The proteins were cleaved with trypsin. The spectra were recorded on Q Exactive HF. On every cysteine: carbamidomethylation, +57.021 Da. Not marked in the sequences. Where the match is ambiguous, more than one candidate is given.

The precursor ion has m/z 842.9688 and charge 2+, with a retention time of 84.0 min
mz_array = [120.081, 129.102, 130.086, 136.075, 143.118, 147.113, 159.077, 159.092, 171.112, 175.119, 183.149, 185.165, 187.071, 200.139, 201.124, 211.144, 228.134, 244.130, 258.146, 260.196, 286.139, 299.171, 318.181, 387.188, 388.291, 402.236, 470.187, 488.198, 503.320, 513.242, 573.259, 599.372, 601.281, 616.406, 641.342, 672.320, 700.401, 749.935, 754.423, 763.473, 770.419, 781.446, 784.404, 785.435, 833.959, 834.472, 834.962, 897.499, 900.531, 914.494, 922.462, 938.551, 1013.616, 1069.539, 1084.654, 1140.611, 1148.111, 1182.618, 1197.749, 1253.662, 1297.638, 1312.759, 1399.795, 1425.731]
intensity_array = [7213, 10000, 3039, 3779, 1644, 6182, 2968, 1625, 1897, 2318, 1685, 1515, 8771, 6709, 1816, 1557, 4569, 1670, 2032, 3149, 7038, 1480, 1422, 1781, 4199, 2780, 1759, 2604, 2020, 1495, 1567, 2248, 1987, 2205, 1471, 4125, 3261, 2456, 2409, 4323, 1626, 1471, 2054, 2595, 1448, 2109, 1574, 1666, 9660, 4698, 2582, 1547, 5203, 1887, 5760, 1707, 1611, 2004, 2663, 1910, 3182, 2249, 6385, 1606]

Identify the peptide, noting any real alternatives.
DAVSDLAIHFLDKIK
Estimated probability: 99%

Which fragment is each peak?
129.10 y1-H2O | 900.53 y7 | 187.07 b2 | 120.08 Imm-F | 286.14 b3 | 1399.80 y12 | 147.11 y1 | 1084.65 y9 | 1013.62 y8 | 763.47 y6 | 388.29 y3 | 672.32 b7 | 700.40 y12++ | 1297.64 b12 | 260.20 y2 | 130.09 y1-NH3 | 159.08 a2 | 1197.75 y10 | 488.20 b5 | 922.46 b9 | 749.94 y13++ | 1312.76 y11 | 599.37 y10++ | 616.41 y5 | 258.15 a3 | 503.32 y4 | 1182.62 b11 | 601.28 b6 | 171.11 int AV | 1069.54 b10 | 387.19 int SDLA | 470.19 b5-H2O | 244.13 int DK | 143.12 int AV-CO | 1425.73 b13 | 513.24 int HFLD | 833.96 p-H2O++